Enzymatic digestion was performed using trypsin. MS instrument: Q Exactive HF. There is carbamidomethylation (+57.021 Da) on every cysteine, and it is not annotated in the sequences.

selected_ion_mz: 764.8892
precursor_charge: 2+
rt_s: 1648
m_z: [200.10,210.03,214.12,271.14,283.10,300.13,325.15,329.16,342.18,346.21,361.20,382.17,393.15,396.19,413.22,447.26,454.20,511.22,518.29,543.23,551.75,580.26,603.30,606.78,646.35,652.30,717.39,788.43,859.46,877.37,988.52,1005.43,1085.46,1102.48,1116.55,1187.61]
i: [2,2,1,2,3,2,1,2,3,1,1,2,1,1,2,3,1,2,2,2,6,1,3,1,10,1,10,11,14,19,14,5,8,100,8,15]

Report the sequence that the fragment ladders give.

The precursor's neutral mass is 1527.764 Da, given m/z 764.8892 and charge 2+.

Start at 19.018 (water plus a proton) and follow the y series from the C-terminus:
y? 346.21: +327.19 = an unassigned stretch
y? 447.26: +101.05 = T
y? 518.29: +71.03 = A
y? 646.35: +128.06 = possibly Q, or A + G (order not shown)
y? 717.39: +71.04 = A
y? 788.43: +71.04 = A
y? 859.46: +71.03 = A
y? 988.52: +129.06 = E
y? 1187.61: +199.09 = possibly A + Q (order not shown)
Step from the last y ion to MH+: 341.16 = an unassigned stretch

b series | from N-terminus | start H+ (1.007):
b? 214.12: +213.11 = possibly G + R, or N + V (order not shown)
b? 342.18: +128.06 = Q
b? 413.22: +71.04 = A

Joining the ladders at b 413.22 and y 988.52: 128.04 = Q

These singly charged ions give only part of the sequence: [213.11]QAQEAAA[128.06]AT[327.19].

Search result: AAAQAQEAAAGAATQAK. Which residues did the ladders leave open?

AAA weighs 213.111, for the gap of 213.11.
GA weighs 128.059, for the gap of 128.06.
QAK weighs 327.191, for the gap of 327.19.
Peptide mass: 1527.764 Da (calculated).

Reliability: 99%
Explained peaks:
200.10: int. AAG
214.12: b3
271.14: int. AAQ
325.15: b4-NH3
342.18: b4
346.21: y3
396.19: b5-NH3
413.22: b5
447.26: y4
518.29: y5
646.35: y7
652.30: b7-H2O
717.39: y8
788.43: y9
859.46: y10
988.52: y11
1187.61: y13